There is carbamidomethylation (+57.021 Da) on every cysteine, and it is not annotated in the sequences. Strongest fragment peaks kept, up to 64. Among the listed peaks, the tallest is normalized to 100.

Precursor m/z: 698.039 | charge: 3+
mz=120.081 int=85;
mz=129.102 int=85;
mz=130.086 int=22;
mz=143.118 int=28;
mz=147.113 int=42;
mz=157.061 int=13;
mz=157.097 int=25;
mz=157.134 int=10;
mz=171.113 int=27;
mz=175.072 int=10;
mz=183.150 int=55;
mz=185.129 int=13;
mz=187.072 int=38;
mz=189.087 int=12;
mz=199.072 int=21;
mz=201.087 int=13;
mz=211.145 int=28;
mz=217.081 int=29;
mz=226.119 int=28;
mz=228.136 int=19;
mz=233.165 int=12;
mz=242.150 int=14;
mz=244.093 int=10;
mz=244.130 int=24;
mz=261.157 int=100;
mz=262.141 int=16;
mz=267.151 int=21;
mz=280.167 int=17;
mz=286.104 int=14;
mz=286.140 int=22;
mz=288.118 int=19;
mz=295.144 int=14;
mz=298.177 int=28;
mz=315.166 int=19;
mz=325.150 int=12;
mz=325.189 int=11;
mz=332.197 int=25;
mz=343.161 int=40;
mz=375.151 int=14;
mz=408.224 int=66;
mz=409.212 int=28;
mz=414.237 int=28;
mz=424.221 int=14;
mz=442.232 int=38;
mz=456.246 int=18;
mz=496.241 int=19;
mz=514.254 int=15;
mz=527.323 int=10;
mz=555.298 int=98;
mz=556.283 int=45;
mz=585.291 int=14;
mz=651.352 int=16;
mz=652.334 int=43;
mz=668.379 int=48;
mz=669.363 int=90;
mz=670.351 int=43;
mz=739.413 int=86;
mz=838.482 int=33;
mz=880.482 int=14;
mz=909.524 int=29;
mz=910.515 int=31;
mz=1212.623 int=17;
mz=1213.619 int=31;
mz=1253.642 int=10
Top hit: VGQ[Deamidated]GVIN[Deamidated]PLSSEAVALFFNK
Estimated probability: 0.65
Could also be: VGQ[Deamidated]GVINPLSSEAVALFFNK picked at isotope +1 [0.35]
The extra dalton could be deamidation or an isotope peak.
Precursor neutral mass: 2091.095 Da
Explained peaks, taking the likeliest candidate: {"Imm-F": 120.081, "a2": 129.102, "y1-NH3": 130.086, "AV-CO internal": 143.118, "y1": 147.113, "SS-H2O internal": 157.061, "b2": 157.097, "AL-CO internal": 157.134, "AV internal": 171.113, "SS internal": 175.072, "PL-CO internal": 183.150, "AL internal": 185.129, "GQ[Deamidated] internal": 187.072, "SE-CO internal": 189.087, "SE-H2O internal": 199.072, "EA internal": 201.087, "PL internal": 211.145, "SE internal": 217.081, "AVA internal": 242.150, "GQ[Deamidated]G internal": 244.093, "y2-NH3": 244.130, "y2": 261.157, "FF-CO internal": 267.151, "PLS-H2O internal": 280.167, "b3": 286.140, "SEA internal": 288.118, "FF internal": 295.144, "PLS internal": 298.177, "a4": 315.166, "b4-H2O": 325.150, "ALF internal": 332.197, "b4": 343.161, "SSEA internal": 375.151, "y3": 408.224, "a5": 414.237, "b5-H2O": 424.221, "b5": 442.232, "PLSSE internal": 514.254, "y4": 555.298, "PLSSEA internal": 585.291, "y5-NH3": 651.352, "b7-H2O": 652.334, "y5": 668.379, "b7": 670.351, "y6": 739.413, "y7": 838.482, "b9": 880.482, "y8": 909.524, "y11": 1212.623}

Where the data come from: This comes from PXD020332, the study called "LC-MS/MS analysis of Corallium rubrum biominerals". Taxonomy: Corallium rubrum. Digestion: trypsin. Instrument used: Q Exactive HF.